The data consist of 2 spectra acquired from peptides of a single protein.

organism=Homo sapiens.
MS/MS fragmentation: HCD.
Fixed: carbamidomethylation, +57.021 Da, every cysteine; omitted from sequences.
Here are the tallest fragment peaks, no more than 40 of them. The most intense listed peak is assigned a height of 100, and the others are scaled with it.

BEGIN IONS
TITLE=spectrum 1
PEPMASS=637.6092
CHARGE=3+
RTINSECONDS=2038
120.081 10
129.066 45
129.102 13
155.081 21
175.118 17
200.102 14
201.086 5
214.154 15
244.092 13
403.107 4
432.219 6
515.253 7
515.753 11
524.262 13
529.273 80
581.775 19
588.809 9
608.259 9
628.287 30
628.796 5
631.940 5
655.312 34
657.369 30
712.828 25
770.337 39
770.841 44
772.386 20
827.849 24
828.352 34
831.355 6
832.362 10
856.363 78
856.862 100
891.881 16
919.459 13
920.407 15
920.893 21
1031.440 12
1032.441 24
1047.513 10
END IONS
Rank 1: AGAGDDDFDQFDKPGAER
Estimated probability: 0.99
Competing matches: none
Peak assignments: y1 = 175.12, y4 = 432.22, y5 = 529.27, y6 = 657.37, y7 = 772.39, y8 = 919.46, y9 = 1047.51, y9(2+) = 524.26, y10(2+) = 581.78, y11(2+) = 655.31, y12(2+) = 712.83, y13(2+) = 770.34, y14(2+) = 827.85, y15(2+) = 856.36, y16(2+) = 891.88, b2 = 129.07, b3 = 200.10, y9-H2O(2+) = 515.25, y9-NH3(2+) = 515.75, precursor-NH3(3+) = 631.94, int PG = 155.08, int AE = 201.09, int DQ = 244.09, int GDDD = 403.11, imm F = 120.08, y13(2+)+i = 770.84, y14(2+)+i = 828.35, y15(2+)+i = 856.86

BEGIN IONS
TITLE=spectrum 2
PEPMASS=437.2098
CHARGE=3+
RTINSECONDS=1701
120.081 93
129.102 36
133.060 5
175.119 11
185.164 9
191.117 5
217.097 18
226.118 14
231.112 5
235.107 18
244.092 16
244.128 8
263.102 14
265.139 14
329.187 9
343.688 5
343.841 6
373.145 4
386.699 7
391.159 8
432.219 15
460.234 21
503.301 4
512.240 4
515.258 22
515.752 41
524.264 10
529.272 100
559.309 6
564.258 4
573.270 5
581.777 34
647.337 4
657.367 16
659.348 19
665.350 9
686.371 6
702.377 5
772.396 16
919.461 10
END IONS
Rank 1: FDQFDKPGAER
Estimated probability: 0.99
Competing matches: none
Peak assignments: y1 = 175.12, y4 = 432.22, y5 = 529.27, y5(2+) = 265.14, y6 = 657.37, y6(2+) = 329.19, y7 = 772.40, y7(2+) = 386.70, y8 = 919.46, y8(2+) = 460.23, y9(2+) = 524.26, y10(2+) = 581.78, b2 = 263.10, b3 = 391.16, y5-NH3 = 512.24, y9-H2O(2+) = 515.26, y9-NH3(2+) = 515.75, b3-H2O = 373.15, a2 = 235.11, int PGA = 226.12, int DQ = 244.09, int DK = 244.13, imm F = 120.08

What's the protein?
RNA-binding protein 33 (RBM33, Q96EV2).

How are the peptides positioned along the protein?
AGAGDDDFDQFDKPGAER (11-28), FDQFDKPGAER (18-28).

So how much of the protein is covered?
Residue count: 18 covered of 1170 total (2%).